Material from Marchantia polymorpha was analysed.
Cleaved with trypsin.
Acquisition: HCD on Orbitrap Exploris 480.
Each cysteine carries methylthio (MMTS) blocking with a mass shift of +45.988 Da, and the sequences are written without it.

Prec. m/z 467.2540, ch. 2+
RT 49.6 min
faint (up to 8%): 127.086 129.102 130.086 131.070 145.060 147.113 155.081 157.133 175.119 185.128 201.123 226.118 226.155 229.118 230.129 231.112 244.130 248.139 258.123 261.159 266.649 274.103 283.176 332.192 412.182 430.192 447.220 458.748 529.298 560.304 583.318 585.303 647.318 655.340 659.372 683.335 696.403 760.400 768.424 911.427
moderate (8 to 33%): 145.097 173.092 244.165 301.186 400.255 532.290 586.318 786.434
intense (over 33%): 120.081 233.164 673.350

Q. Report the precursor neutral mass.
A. The m/z less the proton mass (1.00728), all multiplied by 2, is 932.493 Da.

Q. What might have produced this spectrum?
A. FLSGEVGPK
ID confidence: very high

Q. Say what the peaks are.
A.
ion	m/z
y1	147.11
y2	244.17
y3	301.19
y4	400.26
y5	529.30
y6	586.32
y7	673.35
y8	786.43
b2	261.16
y1-H2O	129.10
y1-NH3	130.09
y2-H2O	226.16
y3-H2O	283.18
y7-H2O	655.34
y8-H2O	768.42
a2	233.16
int(GP-CO)	127.09
int(SG)	145.06
int(GP)	155.08
int(LS)	201.12
int(EV)	229.12
int(SGE)	274.10
immonium F	120.08